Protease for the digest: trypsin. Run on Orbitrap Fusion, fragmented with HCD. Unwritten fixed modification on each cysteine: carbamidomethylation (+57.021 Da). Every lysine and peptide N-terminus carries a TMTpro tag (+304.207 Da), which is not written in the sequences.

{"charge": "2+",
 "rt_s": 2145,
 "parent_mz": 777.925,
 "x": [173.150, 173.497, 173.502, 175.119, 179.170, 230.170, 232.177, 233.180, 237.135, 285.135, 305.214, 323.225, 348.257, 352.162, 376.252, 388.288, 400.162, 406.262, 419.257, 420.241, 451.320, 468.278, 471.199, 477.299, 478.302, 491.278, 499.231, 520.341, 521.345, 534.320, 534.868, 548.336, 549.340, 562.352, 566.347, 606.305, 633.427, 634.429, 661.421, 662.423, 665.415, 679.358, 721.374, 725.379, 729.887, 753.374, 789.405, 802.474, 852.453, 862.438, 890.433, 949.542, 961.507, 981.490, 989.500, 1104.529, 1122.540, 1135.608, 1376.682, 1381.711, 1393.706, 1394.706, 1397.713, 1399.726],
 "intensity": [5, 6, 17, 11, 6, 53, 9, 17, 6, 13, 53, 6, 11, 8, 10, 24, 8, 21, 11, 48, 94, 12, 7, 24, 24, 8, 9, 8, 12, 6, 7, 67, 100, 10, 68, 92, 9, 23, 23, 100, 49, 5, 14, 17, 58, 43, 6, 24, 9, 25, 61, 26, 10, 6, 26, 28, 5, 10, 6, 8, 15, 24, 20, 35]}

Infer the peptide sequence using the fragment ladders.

The precursor m/z of 777.925 at charge 2+ translates to a neutral mass of 1553.835 Da.

The y ladder begins at 19.018 (water plus a proton) and is read from the C-terminus:
y1 451.320: +432.302 = K(+304.21)
y2 566.347: +115.027 = D
y3 665.415: +99.068 = V
y4 802.474: +137.059 = H
y5 949.542: +147.068 = F
y(n) 1135.608: +186.066 = possibly W, or A + D, or E + G
Remainder from the last y ion to MH+: 419.23 = D with the terminal +304.21

We read the b series from the N-terminus, starting from a proton (1.007):
b1 420.241: +419.234 = D with the terminal +304.21
b2 491.278: +71.037 = A
b3 606.305: +115.027 = D
b4 753.374: +147.069 = F
b5 890.433: +137.059 = H
b6 989.500: +99.067 = V
b7 1104.529: +115.029 = D
Going from the last b ion to the whole peptide (MH+ minus water): 432.30 = K(+304.21)

It matches DADFHVDK, which is 1553.834 Da by calculation.

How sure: very high
What each peak is: HV internal (237.135) | FH internal (285.135) | intact tag (305.214) | HVD internal (352.162) | DFH internal (400.162) | b1 (420.241) | y1 (451.320) | ADFH internal (471.199) | b2 (491.278) | DFHV internal (499.231) | y2-H2O (548.336) | y2 (566.347) | b3 (606.305) | y3 (665.415) | a4 (725.379) | b4 (753.374) | y4 (802.474) | a5 (862.438) | b5 (890.433) | y5 (949.542) | a6 (961.507) | b6 (989.500) | b7 (1104.529) | y7 (1135.608)